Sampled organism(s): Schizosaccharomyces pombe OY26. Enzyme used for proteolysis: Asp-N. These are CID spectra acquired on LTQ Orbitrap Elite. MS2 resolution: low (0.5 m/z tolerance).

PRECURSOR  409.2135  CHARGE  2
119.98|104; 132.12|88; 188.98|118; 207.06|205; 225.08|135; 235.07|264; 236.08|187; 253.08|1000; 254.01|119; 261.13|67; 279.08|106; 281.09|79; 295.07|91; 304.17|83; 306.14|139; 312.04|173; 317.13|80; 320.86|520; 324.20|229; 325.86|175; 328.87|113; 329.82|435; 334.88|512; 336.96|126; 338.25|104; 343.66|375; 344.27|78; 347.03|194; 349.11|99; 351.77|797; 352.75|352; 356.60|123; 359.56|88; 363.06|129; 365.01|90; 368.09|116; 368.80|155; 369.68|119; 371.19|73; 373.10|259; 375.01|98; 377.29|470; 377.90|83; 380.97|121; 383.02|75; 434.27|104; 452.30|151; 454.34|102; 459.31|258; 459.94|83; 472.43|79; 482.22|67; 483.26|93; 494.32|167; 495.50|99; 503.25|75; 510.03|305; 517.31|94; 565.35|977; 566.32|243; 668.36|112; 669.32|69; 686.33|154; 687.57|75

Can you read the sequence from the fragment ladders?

A precursor at m/z 409.2135 with charge 2+ means a neutral mass of 816.412 Da.

y ions read from the C-terminal end; the starting point is water plus a proton (19.018):
y1 132.12: +113.10 = L/I
y2 279.08: +146.96 = F
y4 494.32: +215.24 = a gap (could be K/Q + S, or N + T, in either order)
y5 565.35: +71.03 = A
Whole peptide (MH+) minus the last y ion: 252.07 = a gap (could be D + H, in either order)

b fragments, read from the N-terminus, starting with one proton (1.007):
b2 253.08: +252.07 = a gap (could be D + H, in either order)
b3 324.20: +71.12 = A
b4 452.30: +128.10 = K/Q
b6 686.33: +234.03 = a gap (could be A + Y, or F + S, or H + P, or M(+15.99) + S, in either order)
From the end of the b ladder to the whole peptide (MH+, less water): 113.08 = L/I

Between the cleavages of b 452.30 and y 279.08, by the precursor mass: 87.05 = S

These singly charged ions give only part of the sequence: {252.07}A(K/Q)SFL. Leu and Ile weigh the same, so both are written L.

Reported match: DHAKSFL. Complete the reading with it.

252.07 = DH (calculated 252.086)
Whole peptide: calculated 816.413 Da, measured 816.412.

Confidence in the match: high
Assignments: immonium F at 119.98 | y1 at 132.12 | a2 at 225.08 | b2-H2O at 235.07 | b2 at 253.08 | y2-H2O at 261.13 | y2 at 279.08 | b3-H2O at 306.14 | b3 at 324.20 | b6++ at 343.66 | y6++ at 351.77 | b4-H2O at 434.27 | b4 at 452.30 | y4 at 494.32 | y5 at 565.35 | y5 M+1 at 566.32 | b6-H2O at 668.36 | b6 at 686.33